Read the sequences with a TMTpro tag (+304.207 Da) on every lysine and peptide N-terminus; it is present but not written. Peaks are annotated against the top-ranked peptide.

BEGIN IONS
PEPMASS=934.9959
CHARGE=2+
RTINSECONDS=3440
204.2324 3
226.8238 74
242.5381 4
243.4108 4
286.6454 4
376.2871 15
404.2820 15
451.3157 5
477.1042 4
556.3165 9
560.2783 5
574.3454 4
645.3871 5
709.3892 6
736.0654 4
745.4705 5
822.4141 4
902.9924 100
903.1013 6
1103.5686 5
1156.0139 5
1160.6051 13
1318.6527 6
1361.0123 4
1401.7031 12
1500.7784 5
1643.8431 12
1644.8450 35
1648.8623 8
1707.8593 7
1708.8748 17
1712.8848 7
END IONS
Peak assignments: 560.2783: y5, 822.4141: y7 +YV, 1160.6051: y10 +PQL, 404.2820: b1 +V, 709.3892: b4 +M[Oxidation]SA, 1401.7031: y13-CH4SO, 645.3871: b4-CH4SO, 376.2871: a1, 902.9924: parent-CH4SO++
Suggested sequence: VM[Oxidation]SAPQLYVGQEAR
Conf.: 90%
Molecular formula: C75[13C]7H134N20[15N]2O25S
Precursor error: -0.8 ppm
Matched intensity: 42%
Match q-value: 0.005
Measured neutral mass: 1867.977 Da

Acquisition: The peptides result from digestion with trypsin. The peptides were measured on Orbitrap Fusion Lumos.